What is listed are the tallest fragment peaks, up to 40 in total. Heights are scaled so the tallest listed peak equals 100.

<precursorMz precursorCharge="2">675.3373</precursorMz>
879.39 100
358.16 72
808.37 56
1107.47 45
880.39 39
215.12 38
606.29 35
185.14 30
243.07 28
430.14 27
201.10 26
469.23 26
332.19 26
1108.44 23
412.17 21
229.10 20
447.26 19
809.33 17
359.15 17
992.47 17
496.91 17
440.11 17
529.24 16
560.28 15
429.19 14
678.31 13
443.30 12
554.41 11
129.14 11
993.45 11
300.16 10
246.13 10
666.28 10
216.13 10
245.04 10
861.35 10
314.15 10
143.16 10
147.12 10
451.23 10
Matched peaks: 185.14 y1, 215.12 a2, 243.07 b2, 314.15 y2-H2O, 332.19 y2, 358.16 b3, 359.15 b3 iso1, 440.11 y7++, 443.30 a4, 451.23 y3-H2O, 469.23 y3, 496.91 y8++, 554.41 y9++, 606.29 y4, 666.28 precursor-H2O++, 808.37 y6, 809.33 y6 iso1, 861.35 y7-H2O, 879.39 y7, 880.39 y7 iso1, 992.47 y8, 993.45 y8 iso1, 1107.47 y9, 1108.44 y9 iso1
Proposed sequence: LEDIAMAHHFR(+10.01) (very strong, 99%)
Modified residues: a heavy SILAC label on R11 | Protein's organism: Homo sapiens | Stretches of unproven order: L1-E2, M6-A7

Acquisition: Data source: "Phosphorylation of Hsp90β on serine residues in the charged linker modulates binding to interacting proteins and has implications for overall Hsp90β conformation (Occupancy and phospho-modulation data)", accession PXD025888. The sample is from Homo sapiens. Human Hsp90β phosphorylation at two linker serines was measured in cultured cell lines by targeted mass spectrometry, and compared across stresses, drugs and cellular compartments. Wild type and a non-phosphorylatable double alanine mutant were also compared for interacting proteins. Acquisition was done on Orbitrap Fusion. Fragment tolerance: 0.5 m/z.